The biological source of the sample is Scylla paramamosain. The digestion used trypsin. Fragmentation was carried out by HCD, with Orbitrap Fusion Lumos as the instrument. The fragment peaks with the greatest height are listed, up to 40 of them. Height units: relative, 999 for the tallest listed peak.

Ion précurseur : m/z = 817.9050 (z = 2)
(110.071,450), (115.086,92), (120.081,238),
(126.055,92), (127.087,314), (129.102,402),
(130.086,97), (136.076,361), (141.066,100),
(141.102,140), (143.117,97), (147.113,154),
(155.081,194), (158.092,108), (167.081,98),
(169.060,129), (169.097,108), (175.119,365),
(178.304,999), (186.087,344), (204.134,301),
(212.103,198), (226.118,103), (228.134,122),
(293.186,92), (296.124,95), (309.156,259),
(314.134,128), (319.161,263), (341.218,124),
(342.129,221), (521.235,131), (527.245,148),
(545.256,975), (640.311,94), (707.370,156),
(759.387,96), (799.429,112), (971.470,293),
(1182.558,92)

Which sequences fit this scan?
{"ANLGPPNPDTLPEDGK": 0.99}

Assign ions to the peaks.
y1-H2O 129.102, y1-NH3 130.086, y1 147.113, a2 158.092, b2-NH3 169.060, b2 186.087, y2 204.134, internal-PDT-H2O 296.124, internal-PPN 309.156, internal-PDT 314.134, y3 319.161, internal-PED 342.129, internal-PPNPD 521.235, y5-H2O 527.245, y5 545.256, y12++ 640.311, y7 759.387, y9 971.470, y11 1182.558

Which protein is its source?
Transcriptional activator protein Pur-alpha (O3P69_001108, A0AAW0UP00), residues 337 to 352.

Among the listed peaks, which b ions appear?
b2.